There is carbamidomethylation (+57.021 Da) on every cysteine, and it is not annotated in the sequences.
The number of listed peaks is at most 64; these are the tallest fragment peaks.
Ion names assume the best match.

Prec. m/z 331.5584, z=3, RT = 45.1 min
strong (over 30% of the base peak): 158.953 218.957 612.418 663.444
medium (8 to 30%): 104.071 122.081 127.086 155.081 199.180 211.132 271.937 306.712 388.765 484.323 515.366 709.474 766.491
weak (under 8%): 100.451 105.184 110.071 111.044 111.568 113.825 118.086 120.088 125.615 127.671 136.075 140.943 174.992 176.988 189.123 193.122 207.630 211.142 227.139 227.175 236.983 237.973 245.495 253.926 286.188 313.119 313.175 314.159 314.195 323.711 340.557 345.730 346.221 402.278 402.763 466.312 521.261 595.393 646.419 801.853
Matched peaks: 199.180 = a2, 227.175 = b2, 286.188 = y2-NH3, 306.712 = y5²⁺, 402.278 = y3, 466.312 = int PLVR, 515.366 = y4, 595.393 = y5-NH3, 612.418 = y5, 709.474 = y6, 766.491 = y7
Peptide call: LLGPPLVRK
Confidence: 0.99
Modifications: none
Monoisotopic mass: 991.6542 Da
Precursor error: -0.9 ppm
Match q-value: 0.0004
Protein: Torsin-1A-interacting protein 2, isoform IFRG15 (TOR1AIP2, Q9H496)
Neutral mass: 991.653 Da

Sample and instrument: Species sampled: Homo sapiens. These peptides were analyzed without prior protease digestion. MS/MS acquired on Orbitrap Fusion Lumos.